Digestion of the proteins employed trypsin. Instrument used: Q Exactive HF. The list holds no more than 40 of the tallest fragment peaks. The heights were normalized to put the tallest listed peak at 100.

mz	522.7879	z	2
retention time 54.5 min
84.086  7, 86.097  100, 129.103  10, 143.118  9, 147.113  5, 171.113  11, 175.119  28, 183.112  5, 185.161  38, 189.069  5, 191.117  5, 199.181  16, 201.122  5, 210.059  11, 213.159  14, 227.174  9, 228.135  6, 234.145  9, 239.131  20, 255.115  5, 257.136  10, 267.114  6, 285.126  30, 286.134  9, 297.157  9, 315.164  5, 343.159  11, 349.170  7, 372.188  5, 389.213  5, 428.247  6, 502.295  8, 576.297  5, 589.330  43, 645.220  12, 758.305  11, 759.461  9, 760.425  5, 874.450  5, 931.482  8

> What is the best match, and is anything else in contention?
1. LGDGISLVDR 99%

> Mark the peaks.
[(86.097, "imm L/I"), (589.330, "y5"), (175.119, "y1"), (213.159, "int(LV)"), (343.159, "b4"), (171.113, "b2"), (143.118, "a2"), (502.295, "y4"), (931.482, "y9"), (315.164, "a4"), (874.450, "y8"), (201.122, "int(IS)"), (372.188, "y3-NH3"), (389.213, "y3"), (183.112, "int(IS-H2O)")]

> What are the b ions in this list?
b2 and b4.